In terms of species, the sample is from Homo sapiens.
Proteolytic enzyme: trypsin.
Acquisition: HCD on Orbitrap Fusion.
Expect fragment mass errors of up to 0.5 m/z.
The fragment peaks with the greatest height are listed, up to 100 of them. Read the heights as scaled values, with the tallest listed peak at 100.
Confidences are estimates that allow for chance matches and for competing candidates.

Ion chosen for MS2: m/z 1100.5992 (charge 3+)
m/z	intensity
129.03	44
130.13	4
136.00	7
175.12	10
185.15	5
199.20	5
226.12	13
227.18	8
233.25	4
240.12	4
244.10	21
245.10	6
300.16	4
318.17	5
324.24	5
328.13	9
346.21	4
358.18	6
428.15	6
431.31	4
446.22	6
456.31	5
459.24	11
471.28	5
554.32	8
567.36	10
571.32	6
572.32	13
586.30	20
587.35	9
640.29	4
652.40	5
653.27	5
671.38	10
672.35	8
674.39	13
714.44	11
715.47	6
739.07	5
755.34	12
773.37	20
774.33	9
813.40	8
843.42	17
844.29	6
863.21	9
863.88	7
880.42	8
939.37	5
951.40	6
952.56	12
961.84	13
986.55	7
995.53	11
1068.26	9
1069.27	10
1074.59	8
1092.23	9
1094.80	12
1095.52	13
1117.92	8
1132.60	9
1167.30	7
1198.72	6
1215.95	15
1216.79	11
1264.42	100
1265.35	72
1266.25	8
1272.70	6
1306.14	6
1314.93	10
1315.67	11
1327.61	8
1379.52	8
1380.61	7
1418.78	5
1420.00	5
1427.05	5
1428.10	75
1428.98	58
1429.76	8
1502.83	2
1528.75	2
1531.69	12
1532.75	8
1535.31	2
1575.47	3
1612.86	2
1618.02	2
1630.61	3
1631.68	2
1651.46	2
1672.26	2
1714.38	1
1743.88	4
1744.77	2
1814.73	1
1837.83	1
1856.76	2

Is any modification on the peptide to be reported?
No, nothing to report.

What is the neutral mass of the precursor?
3298.776 Da; that is (m/z − 1.00728) times 3.

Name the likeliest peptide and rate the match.
DSDKPETPPVVNVPVPVLIGPISGMSRPFVR
Match confidence: very strong, 99%

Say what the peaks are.
y1 = 175.12 | b2-H2O = 185.15 | b3-H2O = 300.16 | b3 = 318.17 | b4-H2O = 428.15 | b4 = 446.22 | b12 2+ = 640.29 | y12 2+ = 652.40 | y5 = 674.39 | b7-H2O = 755.34 | b7 = 773.37 | b7 M+1 = 774.33 | y24 3+ = 843.42 | y27 3+ or y18-H2O 2+ = 952.56 | y18 2+ = 961.84 | y20 2+ = 1068.26 | parent-H2O 3+ = 1094.80 | y21 2+ = 1117.92 | b22 2+ or y10-NH3 = 1132.60 | y23 2+ = 1215.95 | y24 2+ = 1264.42 | y25 2+ = 1314.93 | y26 2+ = 1379.52 | y27-H2O 2+ = 1418.78 | y27 2+ = 1428.10